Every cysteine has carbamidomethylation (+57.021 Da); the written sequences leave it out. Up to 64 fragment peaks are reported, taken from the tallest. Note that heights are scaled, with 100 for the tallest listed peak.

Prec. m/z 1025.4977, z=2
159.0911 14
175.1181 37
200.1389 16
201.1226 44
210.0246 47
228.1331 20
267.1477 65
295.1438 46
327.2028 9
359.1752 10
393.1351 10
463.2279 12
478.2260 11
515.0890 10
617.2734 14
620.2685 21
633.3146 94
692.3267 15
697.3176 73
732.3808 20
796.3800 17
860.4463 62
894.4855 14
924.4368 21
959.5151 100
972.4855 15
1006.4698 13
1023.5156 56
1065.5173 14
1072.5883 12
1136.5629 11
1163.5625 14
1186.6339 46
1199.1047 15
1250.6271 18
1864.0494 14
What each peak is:
- 175.1181: y1
- 697.3176: y5
- 796.3800: y6
- 924.4368: y7
- 1023.5156: y8
- 1250.6271: y10
- 295.1438: b2
- 633.3146: y5-64
- 732.3808: y6-64
- 860.4463: y7-64
- 959.5151: y8-64
- 1006.4698: y8-17
- 1072.5883: y9-64
- 1186.6339: y10-64
- 620.2685: b5-17
- 267.1477: a2
- 327.2028: int. NIV
Leading candidate: FFIDNYNIVQVPM(ox)MFR
Reliability: about even
Also possible: FFIDNYNIVQVPMM(ox)FR (less likely)
The doubt is over which residue is modified.
Source protein: Protein Z-dependent protease inhibitor (serpina10b, A0A1S3SPJ9) | Location: 214-229 | Organism: Salmo salar

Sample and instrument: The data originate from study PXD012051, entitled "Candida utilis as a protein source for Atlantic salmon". The material is from Salmo salar. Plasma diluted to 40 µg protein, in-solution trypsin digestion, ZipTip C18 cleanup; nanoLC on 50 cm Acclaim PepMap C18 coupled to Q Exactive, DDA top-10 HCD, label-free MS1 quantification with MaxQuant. The enzyme used for digestion was trypsin. MS used: Q Exactive.